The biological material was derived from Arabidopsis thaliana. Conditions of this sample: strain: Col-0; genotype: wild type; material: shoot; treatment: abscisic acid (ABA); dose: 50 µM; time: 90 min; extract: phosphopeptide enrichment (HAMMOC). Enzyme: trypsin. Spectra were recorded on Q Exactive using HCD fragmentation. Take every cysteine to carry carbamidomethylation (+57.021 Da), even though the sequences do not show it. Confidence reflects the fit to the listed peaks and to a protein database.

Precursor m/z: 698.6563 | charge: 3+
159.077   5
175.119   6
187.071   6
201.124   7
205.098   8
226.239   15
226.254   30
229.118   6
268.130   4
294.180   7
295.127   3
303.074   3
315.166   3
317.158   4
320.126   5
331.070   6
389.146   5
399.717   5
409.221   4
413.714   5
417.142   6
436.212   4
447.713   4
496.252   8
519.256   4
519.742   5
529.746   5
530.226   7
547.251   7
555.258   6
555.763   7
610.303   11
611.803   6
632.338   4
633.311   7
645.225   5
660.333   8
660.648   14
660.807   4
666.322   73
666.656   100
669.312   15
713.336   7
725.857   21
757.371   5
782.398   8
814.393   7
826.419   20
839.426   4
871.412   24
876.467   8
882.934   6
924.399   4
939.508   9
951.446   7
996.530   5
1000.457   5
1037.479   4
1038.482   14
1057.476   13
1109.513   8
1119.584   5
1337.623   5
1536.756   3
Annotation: 294.180: y2+; 610.303: y5+; 757.371: y6+; 814.393: y7+; 871.412: y8+; 436.212: y8++; 1000.457: y9+; 1057.476: y10+; 924.399: b7+; 1037.479: b8+; 713.336: b6-H3PO4+; 826.419: b7-H3PO4+; 413.714: b7-H3PO4++; 939.508: b8-H3PO4+; 996.530: b9-H3PO4+
Sequence: NFRPES(+79.97)LLGEGGFGCVFK
ID confidence: 99%
PTMs: phosphorylation on S6
Formula: C91H137N24O29PS
Cleavages seen: 8 of 17
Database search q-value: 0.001
Measured neutral mass: 2092.947 Da